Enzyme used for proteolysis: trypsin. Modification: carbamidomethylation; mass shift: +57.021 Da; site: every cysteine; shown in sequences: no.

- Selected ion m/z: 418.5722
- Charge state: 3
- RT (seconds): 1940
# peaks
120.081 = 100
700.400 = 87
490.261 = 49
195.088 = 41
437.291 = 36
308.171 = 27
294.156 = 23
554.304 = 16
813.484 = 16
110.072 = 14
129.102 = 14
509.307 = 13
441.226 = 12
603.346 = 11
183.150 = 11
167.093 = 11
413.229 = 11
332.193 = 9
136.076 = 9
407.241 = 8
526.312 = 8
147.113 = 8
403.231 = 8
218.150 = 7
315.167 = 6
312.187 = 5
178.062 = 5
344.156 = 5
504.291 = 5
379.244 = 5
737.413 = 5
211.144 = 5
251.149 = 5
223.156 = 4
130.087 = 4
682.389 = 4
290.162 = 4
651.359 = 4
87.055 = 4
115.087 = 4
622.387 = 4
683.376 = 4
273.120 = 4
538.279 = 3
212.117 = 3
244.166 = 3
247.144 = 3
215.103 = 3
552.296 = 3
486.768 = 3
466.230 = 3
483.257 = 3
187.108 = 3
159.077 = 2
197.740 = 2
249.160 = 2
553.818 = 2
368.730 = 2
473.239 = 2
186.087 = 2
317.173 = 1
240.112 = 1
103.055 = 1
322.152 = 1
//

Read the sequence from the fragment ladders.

Precursor (3+) at m/z 418.5722: neutral mass 1252.695 Da.

y ions read from the C-terminal end; the starting point is water plus a proton (19.018):
y1 147.113: +128.095 = K
y2 218.150: +71.037 = A
y3 332.193: +114.043 = N
y4 403.231: +71.038 = A
y5 490.261: +87.030 = S
y6 603.346: +113.085 = L/I
y7 700.400: +97.054 = P
y8 813.484: +113.084 = L/I
Remaining mass between the last y ion and MH+: 440.22 = a gap that this step does not resolve

Reading the b ions from the N-terminus, with a proton (1.007) as the start:
b2 247.144: +246.137 = a gap consistent with F + V
b4 441.226: +194.082 = a gap consistent with G + H
b5 554.304: +113.078 = L/I
b6 651.359: +97.055 = P

So far the sequence reads [gap 246.137][gap 194.082]LPLSANAK, with masses in place of the unread parts. L is written for L/I.

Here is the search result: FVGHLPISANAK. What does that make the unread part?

FV accounts for the 246.137 gap (calc. 246.137).
GH accounts for the 194.082 gap (calc. 194.080).
The peptide's calculated mass is 1252.693 Da.

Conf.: very high, 99%
Assignments:
120.081 → imm(F)
700.400 → y7+
490.261 → y5+
195.088 → int(GH)
308.171 → int(GHL)
294.156 → int(VGH)
554.304 → b5+
813.484 → y8+
110.072 → imm(H)
129.102 → y1-H2O+
441.226 → b4+
603.346 → y6+
183.150 → int(LP-CO)
167.093 → int(GH-CO)
413.229 → a4+
332.193 → y3+
407.241 → y8++
526.312 → a5+
147.113 → y1+
403.231 → y4+
218.150 → y2+
315.167 → y3-NH3+
344.156 → int(SANA)
504.291 → y10++
211.144 → int(LP)
251.149 → int(HL)
223.156 → int(HL-CO)
130.087 → y1-NH3+
682.389 → y7-H2O+
651.359 → b6+
87.055 → imm(N)
683.376 → y7-NH3+
273.120 → int(SAN)
247.144 → b2+
483.257 → int(PISAN)
159.077 → int(SA)
553.818 → y11++
473.239 → y5-NH3+
186.087 → int(AN)